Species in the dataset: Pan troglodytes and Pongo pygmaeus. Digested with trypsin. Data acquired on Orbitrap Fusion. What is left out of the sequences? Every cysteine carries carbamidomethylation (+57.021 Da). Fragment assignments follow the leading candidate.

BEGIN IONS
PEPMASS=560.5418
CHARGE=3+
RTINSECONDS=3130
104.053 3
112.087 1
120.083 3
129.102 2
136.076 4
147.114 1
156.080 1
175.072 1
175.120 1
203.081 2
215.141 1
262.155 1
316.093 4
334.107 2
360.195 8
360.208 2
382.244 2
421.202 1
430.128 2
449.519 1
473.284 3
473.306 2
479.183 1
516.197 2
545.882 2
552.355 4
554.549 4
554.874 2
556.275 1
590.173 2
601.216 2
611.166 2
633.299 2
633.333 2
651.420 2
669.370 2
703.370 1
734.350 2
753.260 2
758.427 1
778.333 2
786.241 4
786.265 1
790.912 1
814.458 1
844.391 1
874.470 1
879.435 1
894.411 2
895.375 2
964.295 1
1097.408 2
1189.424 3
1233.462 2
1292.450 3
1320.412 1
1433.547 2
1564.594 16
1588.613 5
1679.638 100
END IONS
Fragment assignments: 1564.594 is y13, 360.195 is y4, 316.093 is b3-H2O, 554.549 is parent-H2O^3, 786.241 is b6, 473.284 is y5, 104.053 is imm M, 734.350 is y7, 1233.462 is y10, 554.874 is parent-NH3^3, 334.107 is b3, 175.072 is a2, 175.120 is y1, 1320.412 is b10, 112.087 is imm R-NH3
Proposed peptides:
1. DSMIWDCTCIGAGR with a calcium ion in place of two protons (+37.947 Da) (unlocalised)	very likely
Measured neutral mass: 1678.604 Da